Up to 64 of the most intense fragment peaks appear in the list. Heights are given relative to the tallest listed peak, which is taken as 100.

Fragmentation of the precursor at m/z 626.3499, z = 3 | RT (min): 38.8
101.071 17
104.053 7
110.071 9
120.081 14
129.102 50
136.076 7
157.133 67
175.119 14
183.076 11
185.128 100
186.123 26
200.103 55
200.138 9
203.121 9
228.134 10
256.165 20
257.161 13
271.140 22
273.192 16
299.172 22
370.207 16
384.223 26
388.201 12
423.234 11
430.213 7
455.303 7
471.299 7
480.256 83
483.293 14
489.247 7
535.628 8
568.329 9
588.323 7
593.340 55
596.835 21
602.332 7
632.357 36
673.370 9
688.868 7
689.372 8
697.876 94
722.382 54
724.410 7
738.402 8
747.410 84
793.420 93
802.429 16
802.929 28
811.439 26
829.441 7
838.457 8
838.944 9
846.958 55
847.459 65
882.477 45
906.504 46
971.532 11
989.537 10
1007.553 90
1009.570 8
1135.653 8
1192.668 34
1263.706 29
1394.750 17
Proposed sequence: LAAQVMAGKTLAELGFTR 99%
Modified residues: none | Elemental formula: C83H141N23O24S | Theoretical neutral mass: 1876.0241 Da | Intensity explained: 89% | Precursor neutral mass: 1876.028 Da
Peak assignments: 101.071 -> immonium Q, 104.053 -> immonium M, 120.081 -> immonium F, 157.133 -> a2, 175.119 -> y1, 185.128 -> b2, 186.123 -> internal GK, 200.103 -> internal AQ, 200.138 -> internal QV-CO, 228.134 -> internal QV, 256.165 -> b3, 257.161 -> internal AGK, 271.140 -> internal AAQ, 299.172 -> internal AQV, 370.207 -> internal AAQV, 384.223 -> b4, 388.201 -> internal MAGK, 423.234 -> y3, 430.213 -> internal AQVM, 480.256 -> y4, 483.293 -> b5, 568.329 -> y10++, 588.323 -> y11-NH3++, 593.340 -> y5, 596.835 -> y11++, 632.357 -> y12++, 688.868 -> y13-H2O++, 689.372 -> y13-H2O++ M+1, 697.876 -> y13++, 722.382 -> y6, 738.402 -> y14-H2O++, 747.410 -> y14++, 793.420 -> y7, 802.429 -> y15-H2O++, 802.929 -> y15-NH3++, 811.439 -> y15++, 846.958 -> y16++, 847.459 -> y16++ M+1, 882.477 -> y17++, 906.504 -> y8, 971.532 -> b10, 989.537 -> y9-H2O, 1007.553 -> y9, 1135.653 -> y10, 1192.668 -> y11, 1263.706 -> y12, 1394.750 -> y13

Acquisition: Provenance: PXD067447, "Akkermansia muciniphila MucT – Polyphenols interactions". Sample origin: Akkermansia muciniphila ATCC BAA-835. Experimental condition: strain: MucT (ATCC BAA-835); material: cells; medium: basal medium; treatment: vehicle control; time: 21 h. The protease used was trypsin. Fragmentation was carried out by HCD, with Orbitrap Exploris 480 as the instrument.